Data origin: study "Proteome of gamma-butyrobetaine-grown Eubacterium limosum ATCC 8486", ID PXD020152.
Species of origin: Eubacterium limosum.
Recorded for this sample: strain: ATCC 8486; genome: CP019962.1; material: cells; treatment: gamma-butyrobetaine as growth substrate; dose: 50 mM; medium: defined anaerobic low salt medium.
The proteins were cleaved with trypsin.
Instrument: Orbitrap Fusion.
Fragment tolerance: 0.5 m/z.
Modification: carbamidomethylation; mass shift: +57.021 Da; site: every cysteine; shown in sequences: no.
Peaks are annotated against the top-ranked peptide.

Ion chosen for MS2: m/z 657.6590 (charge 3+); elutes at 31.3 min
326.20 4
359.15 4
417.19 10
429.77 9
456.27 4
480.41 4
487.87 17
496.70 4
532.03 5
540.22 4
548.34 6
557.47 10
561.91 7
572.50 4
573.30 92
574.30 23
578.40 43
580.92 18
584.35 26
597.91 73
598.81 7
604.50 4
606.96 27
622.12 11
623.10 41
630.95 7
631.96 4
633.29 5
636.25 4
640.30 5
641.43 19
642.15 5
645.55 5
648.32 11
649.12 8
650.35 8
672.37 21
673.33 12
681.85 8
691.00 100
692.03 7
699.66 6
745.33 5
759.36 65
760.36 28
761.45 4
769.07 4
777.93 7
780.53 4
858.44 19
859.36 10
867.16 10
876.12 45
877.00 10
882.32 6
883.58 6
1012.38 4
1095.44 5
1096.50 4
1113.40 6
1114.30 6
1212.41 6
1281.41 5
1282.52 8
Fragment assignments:
691.00 → b13-18(2+)
573.30 → y5
597.91 → b11-18(2+)
759.36 → y7
876.12 → y16(2+)
760.36 → y7 M+1
606.96 → b11(2+)
574.30 → y5 M+1
672.37 → y6
641.43 → b12-18(2+)
858.44 → y8
673.33 → y6 M+1
557.47 → b10(2+)
859.36 → y8 M+1
867.16 → y16-18(2+)
417.19 → b4
429.77 → y8(2+)
777.93 → y14(2+)
561.91 → y10(2+)
1113.40 → b10
548.34 → b10-18(2+)
1212.41 → b11
633.29 → b6
1095.44 → b10-18
1012.38 → b9
480.41 → y9(2+)
Putative IDs:
1. GYPVDTSEYTVSVPLDTK - 99%
Modifications: none | Elemental formula: C88H135N19O32 | Intensity explained: 65% | Bonds covered: 9 of 17 | Measured neutral mass: 1969.955 Da | Order not fixed by the main ion series: G1-Y2, P3-V4, D5-T6, S7-E8, P14-K18